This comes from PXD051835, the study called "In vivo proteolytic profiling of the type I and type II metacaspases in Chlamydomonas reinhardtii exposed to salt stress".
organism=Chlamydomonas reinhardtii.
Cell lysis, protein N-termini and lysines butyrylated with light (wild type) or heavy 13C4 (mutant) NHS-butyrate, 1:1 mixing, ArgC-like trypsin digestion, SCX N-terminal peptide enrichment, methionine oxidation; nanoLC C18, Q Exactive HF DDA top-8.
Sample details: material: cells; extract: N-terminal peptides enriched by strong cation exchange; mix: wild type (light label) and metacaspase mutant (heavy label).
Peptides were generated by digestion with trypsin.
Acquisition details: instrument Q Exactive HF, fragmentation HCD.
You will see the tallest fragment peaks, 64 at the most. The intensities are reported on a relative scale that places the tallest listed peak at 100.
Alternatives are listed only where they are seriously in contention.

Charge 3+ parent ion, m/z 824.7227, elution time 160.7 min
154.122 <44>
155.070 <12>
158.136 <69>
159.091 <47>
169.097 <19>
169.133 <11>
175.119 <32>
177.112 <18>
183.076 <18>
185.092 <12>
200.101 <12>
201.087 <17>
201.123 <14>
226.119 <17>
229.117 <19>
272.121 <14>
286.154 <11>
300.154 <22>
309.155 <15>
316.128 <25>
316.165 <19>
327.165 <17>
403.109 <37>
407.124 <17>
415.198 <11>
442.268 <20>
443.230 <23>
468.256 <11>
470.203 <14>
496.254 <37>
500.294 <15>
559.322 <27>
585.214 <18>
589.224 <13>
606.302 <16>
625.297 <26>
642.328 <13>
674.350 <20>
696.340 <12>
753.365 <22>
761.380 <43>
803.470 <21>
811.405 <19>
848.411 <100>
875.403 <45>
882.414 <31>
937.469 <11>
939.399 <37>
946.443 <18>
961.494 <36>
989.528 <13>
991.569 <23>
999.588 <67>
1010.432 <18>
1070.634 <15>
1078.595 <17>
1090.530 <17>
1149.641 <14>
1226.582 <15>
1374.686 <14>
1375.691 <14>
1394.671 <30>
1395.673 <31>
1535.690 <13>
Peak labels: 175.12 is y1; 559.32 is y5; 674.35 is y6; 761.38 is y7; 848.41 is y8; 961.49 is y9; 1090.53 is y10; 1535.69 is y15; 496.25 is b4; 625.30 is b5; 696.34 is b6; 937.47 is b8; 415.20 is int VWE; 159.09 is immonium W
Top hit: [Gln->pyro-Glu]-QVVWEAQLGGSDEELSSDAELAR, probability 99%
Calculated mass: 2471.1452 Da
Matched intensity: 29%
Species: Chlamydomonas reinhardtii
Measured neutral mass: 2471.146 Da
Residues the ladder does not order: Q1-W4, Q7-L8, G9-E13, A19-A22